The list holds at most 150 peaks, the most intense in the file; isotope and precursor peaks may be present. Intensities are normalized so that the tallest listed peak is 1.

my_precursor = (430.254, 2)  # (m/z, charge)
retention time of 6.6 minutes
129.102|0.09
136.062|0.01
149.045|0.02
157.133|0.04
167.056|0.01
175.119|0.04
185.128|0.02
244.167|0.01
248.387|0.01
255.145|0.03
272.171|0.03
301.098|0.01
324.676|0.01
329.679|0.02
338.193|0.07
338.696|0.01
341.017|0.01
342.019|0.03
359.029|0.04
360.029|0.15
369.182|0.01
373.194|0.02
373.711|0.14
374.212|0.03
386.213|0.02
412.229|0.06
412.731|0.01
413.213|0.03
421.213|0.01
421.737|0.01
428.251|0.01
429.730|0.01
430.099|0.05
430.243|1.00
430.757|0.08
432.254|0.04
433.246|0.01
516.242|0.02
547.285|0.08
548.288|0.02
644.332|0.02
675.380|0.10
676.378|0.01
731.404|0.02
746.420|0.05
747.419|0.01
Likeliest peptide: LAKDKER (confidence 99%)
Elemental formula: C36H66N12O12
Intensity explained: 28%
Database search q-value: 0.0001
Protein's organism: Akkermansia muciniphila
Neutral mass: 858.493 Da
Marked peaks: 157.133: a2, 175.119: y1, 185.128: b2, 329.679: y5-NH3++, 338.193: y5++, 338.696: y5++ 13C, 373.711: y6++, 374.212: y6++ 13C, 421.737: precursor-NH3++, 428.251: b4, 432.254: y3, 547.285: y4, 548.288: y4 13C, 675.380: y5, 676.378: y5 13C, 746.420: y6, 747.419: y6 13C

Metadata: The sample is from Akkermansia muciniphila ATCC BAA-835. Protease: trypsin. Acquired on Orbitrap Exploris 480 with HCD.